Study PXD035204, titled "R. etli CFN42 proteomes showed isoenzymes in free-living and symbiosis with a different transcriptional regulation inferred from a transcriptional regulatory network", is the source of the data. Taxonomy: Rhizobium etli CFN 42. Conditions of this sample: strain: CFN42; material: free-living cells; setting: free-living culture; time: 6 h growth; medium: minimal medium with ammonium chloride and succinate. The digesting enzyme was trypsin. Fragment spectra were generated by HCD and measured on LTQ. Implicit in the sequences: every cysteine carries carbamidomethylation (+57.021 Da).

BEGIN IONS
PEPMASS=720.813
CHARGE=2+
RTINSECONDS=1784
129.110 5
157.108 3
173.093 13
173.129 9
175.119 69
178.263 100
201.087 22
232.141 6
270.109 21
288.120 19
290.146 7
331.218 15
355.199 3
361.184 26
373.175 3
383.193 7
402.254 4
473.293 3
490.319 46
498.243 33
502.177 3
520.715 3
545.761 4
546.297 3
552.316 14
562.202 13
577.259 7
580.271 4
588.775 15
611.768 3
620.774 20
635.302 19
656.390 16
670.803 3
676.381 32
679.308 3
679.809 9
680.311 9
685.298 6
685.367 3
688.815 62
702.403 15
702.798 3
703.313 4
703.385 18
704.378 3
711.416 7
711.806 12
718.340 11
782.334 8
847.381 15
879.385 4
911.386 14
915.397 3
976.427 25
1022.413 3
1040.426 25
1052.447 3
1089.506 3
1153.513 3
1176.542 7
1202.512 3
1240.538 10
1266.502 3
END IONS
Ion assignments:
157.11 y1-H2O
173.09 a2
175.12 y1
201.09 b2
270.11 b3-H2O
288.12 b3
290.15 y2
361.18 y3
383.19 b4-H2O
498.24 y4
520.72 y8++
577.26 y9++
588.78 y10-CH4SO++
611.77 y10-H2O++
620.77 y10++
635.30 y5
685.30 y11++
688.82 parent-CH4SO++
711.81 parent-H2O++
718.34 y6-CH4SO
782.33 y6
847.38 y7-CH4SO
879.39 b8-CH4SO
911.39 y7
976.43 y8-CH4SO
1022.41 y8-H2O
1040.43 y8
1089.51 y9-CH4SO
1153.51 y9
1176.54 y10-CH4SO
1202.51 b11-CH4SO
1240.54 y10
1266.50 b11
Leading candidate: AESIEEM(ox)HHADR
ID confidence: very high, 99%
Lower-ranked matches: none in contention
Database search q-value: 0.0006
Protein match: Bacterioferritin (bfr, Q2K2W2)
Location: 54-65
Species: Rhizobium etli
Residues whose order the peaks leave open: none